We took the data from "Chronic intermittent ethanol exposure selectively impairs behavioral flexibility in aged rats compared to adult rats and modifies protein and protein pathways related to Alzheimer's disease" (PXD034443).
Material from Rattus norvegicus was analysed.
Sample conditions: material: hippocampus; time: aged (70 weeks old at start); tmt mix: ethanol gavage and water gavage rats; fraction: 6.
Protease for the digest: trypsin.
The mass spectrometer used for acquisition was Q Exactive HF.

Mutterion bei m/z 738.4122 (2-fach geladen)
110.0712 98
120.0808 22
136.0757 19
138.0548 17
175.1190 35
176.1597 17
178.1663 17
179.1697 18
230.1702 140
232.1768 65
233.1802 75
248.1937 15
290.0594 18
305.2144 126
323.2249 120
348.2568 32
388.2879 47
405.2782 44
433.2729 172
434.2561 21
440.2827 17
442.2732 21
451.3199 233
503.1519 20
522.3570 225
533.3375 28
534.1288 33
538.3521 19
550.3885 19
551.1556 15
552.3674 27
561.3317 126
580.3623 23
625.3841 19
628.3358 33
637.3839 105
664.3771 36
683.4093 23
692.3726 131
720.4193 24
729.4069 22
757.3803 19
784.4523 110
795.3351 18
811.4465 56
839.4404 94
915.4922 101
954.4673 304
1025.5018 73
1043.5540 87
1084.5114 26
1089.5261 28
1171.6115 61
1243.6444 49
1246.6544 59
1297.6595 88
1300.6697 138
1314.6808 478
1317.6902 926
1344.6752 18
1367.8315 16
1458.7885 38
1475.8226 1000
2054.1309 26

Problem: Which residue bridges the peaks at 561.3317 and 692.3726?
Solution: It works out to 131.0409, which fits methionine (M) (residue mass 131.0405).

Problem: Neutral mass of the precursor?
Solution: Subtract 1.00728 from the m/z and multiply the result by 2: 1474.810 Da.

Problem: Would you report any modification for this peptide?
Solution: Reportable modification: yes; a TMTpro tag on the N-terminus and a TMTpro tag on K7.

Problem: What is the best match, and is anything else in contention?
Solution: (+304.21)-QQMFDAK(+304.21)
Confidence: firm, 99%

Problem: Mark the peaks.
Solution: 1475.8226 (p), 954.4673 (b5), 451.3199 (y1), 522.3570 (y2), 433.2729 (b1), 692.3726 (b3), 561.3317 (b2), 305.2144 (cleaved tag), 784.4523 (y4), 637.3839 (y3), 915.4922 (y5), 839.4404 (b4), 1043.5540 (y6), 1025.5018 (b6), 811.4465 (a4), 405.2782 (a1), 664.3771 (a3), 533.3375 (a2), 120.0808 (immonium F), 729.4069 (p-H2O 2+)

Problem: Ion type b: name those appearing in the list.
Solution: b1, b2, b3, b4, b5 and b6.

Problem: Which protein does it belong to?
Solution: Tubulin beta-3 chain (Tubb3, Q4QRB4), residues 291 to 297 (shared; other genes: 4).

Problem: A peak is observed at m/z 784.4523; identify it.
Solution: m/z 784.4523 is identified as y4, representing the last 4 residues (FDAK), charge 1+.